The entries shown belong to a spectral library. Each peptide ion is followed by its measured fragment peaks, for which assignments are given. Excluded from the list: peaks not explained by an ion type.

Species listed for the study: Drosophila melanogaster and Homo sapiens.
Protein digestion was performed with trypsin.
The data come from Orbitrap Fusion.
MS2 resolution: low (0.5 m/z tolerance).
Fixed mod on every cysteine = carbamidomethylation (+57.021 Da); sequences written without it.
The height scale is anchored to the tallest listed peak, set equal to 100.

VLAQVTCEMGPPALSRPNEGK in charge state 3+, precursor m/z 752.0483
129.1 5 y_1-H2O+
185.2 73 a_2+
204.2 8 y_2+
213.2 62 b_2+
284.2 14 b_3+
384.3 5 a_4+
412.3 20 b_4+
413.2 5 b_4+ M+1
511.3 8 b_5+
535.0 8 y_10++
544.3 9 y_5+
574.4 5 y_11-H2O++
583.5 46 y_11++
611.8 18 y_12++
612.4 21 b_6+
677.5 24 y_13++
742.0 15 y_14++
787.4 11 y_7+
788.4 6 y_7+ M+1
822.1 34 y_15++
863.5 5 y_16-H2O++
872.6 100 y_16++
900.4 9 y_8+
921.7 33 y_17++
977.2 14 y_18-H2O++
986.1 20 y_18++
1021.7 65 y_19++
1068.5 18 y_10+
1069.5 9 y_10+ M+1
1078.2 8 y_20++
1165.5 18 y_11+
1166.5 12 y_11+ M+1
1222.6 13 y_12+
1223.5 8 y_12+ M+1
How sure: very high

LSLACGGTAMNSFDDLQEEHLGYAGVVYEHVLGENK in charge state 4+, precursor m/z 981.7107
147.2 12 y_1+
201.2 15 b_2+
296.3 26 b_3-H2O+
314.2 12 b_3+
447.2 13 y_4+
560.3 13 y_5+
584.4 100 b_6-H2O+
585.4 18 b_6-H2O+ M+1
796.4 10 y_7+
925.7 11 y_8+
943.2 11 y_17++
977.4 11 precursor-H2O++++
988.4 21 y_26+++
1055.6 34 y_28+++
1072.2 10 y_19++
1088.5 13 y_9+
1089.5 10 y_9+ M+1
1108.6 10 y_30+++
1180.8 11 y_32+++
1268.6 25 y_11-H2O+
1481.7 10 y_26++
How sure: very high

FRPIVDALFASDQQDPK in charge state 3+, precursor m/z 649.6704
120.0 100 immonium F
129.1 13 y_1-H2O+
147.1 11 y_1+
226.2 10 y_2-H2O+
244.2 54 y_2+
359.2 7 y_3+
364.8 10 b_6++
400.3 17 b_7++
456.6 8 b_8++
470.2 8 y_4-NH3+
487.2 10 y_4+
613.4 6 b_5+
615.2 9 y_5+
728.3 36 b_6+
729.3 16 b_6+ M+1
730.3 16 y_6+
731.3 9 y_6+ M+1
799.3 61 b_7+
800.3 34 b_7+ M+1
817.3 61 y_7+
818.3 19 y_7+ M+1
888.3 36 y_8+
889.3 22 y_8+ M+1
912.4 64 b_8+
913.4 31 b_8+ M+1
1035.3 16 y_9+
1036.3 8 y_9+ M+1
1059.5 8 b_9+
1060.5 7 b_9+ M+1
How sure: very high